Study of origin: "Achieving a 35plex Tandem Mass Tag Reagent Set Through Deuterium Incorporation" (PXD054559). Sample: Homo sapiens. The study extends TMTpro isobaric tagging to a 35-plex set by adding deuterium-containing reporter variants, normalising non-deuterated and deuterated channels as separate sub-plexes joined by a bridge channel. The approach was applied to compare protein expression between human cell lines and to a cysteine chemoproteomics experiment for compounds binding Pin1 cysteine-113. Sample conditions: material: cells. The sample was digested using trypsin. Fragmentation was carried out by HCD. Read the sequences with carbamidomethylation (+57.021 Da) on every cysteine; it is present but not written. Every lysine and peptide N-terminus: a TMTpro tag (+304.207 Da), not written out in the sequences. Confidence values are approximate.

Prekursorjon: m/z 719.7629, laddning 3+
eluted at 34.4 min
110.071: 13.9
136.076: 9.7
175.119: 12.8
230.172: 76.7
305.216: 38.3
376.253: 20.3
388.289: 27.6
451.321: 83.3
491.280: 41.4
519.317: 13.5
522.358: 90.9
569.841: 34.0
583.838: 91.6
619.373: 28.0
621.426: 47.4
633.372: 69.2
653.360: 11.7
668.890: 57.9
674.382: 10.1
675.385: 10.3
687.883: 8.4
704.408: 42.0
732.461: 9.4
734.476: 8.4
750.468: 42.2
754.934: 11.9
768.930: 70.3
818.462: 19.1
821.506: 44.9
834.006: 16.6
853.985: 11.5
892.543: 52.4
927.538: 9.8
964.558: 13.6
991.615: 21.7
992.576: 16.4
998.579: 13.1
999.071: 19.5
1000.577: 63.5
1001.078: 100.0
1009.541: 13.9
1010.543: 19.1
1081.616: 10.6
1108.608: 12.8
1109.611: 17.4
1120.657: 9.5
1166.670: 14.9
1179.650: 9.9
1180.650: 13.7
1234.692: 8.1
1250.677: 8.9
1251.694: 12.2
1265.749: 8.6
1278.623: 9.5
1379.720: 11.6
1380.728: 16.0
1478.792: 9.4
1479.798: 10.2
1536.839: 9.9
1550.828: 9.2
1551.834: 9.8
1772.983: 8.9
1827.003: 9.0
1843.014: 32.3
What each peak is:
305.216  whole tag
376.253  b1
451.321  y1
491.280  b2
519.317  b4++
522.358  y2
583.838  b5++
621.426  y3
633.372  b6++
668.890  b7++
704.408  b8++
732.461  y4-H2O
750.468  y4
768.930  b9++
818.462  b10++
821.506  y5
834.006  y10++
853.985  b11++
892.543  y6
991.615  y7
1120.657  y8
1166.670  b5
1234.692  y9
1265.749  b6
Putative peptide: ADKNEVAAEVAK
Conf.: 0.99
PTMs: only the fixed ones
Formula: C76[13C]21H164N18[15N]6O29
Theoretical neutral mass: 2156.2623 Da
Error: +2.1 ppm
Share of listed intensity explained: 55%
Bonds covered: 11 of 11
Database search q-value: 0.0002
From protein: Methionine--tRNA ligase, cytoplasmic (MARS1, P56192)
Protein's organism: Homo sapiens
Neutral mass: 2156.267 Da